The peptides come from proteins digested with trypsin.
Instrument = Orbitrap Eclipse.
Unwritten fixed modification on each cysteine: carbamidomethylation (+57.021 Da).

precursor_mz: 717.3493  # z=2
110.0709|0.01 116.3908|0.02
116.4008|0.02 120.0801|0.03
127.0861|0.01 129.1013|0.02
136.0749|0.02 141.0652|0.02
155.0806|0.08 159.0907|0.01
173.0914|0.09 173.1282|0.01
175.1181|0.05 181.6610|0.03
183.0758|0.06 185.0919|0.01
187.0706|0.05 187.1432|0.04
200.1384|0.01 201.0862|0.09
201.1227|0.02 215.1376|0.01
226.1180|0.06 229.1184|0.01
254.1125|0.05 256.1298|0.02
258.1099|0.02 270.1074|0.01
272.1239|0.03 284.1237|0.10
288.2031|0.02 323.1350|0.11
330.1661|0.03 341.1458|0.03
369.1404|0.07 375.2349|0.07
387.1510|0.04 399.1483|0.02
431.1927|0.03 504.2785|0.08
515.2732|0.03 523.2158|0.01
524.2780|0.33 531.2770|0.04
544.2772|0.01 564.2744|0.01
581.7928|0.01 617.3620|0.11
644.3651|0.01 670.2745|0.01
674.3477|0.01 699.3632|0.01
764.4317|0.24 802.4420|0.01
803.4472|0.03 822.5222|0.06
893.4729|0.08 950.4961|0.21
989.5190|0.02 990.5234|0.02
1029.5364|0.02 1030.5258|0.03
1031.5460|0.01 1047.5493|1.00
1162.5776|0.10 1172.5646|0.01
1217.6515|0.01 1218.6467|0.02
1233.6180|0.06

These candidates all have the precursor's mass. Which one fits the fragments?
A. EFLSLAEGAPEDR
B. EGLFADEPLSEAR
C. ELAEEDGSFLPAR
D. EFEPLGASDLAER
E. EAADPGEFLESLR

E, sequence EAADPGEFLESLR.

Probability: 0.99
Annotation: [(120.0801, "imm(F)"), (127.0861, "PG-CO internal"), (155.0806, "PG internal"), (173.0914, "a2"), (173.1282, "SL-CO internal"), (175.1181, "y1"), (183.0758, "b2-H2O"), (187.0706, "AD internal"), (201.0862, "b2"), (201.1227, "SL internal"), (254.1125, "b3-H2O"), (258.1099, "AAD internal"), (270.1074, "DPG internal"), (272.1239, "b3"), (284.1237, "ADP internal"), (288.2031, "y2"), (330.1661, "LES internal"), (341.1458, "ADPG internal"), (369.1404, "b4-H2O"), (375.2349, "y3"), (387.1510, "b4"), (399.1483, "DPGE internal"), (431.1927, "PGEF internal"), (504.2785, "y4"), (515.2732, "y9-H2O 2+"), (523.2158, "b6-H2O"), (524.2780, "y9 2+"), (544.2772, "PGEFL internal"), (581.7928, "y10 2+"), (617.3620, "y5"), (670.2745, "b7"), (764.4317, "y6"), (893.4729, "y7"), (950.4961, "y8"), (1029.5364, "y9-H2O"), (1030.5258, "y9-NH3"), (1047.5493, "y9"), (1162.5776, "y10"), (1233.6180, "y11")]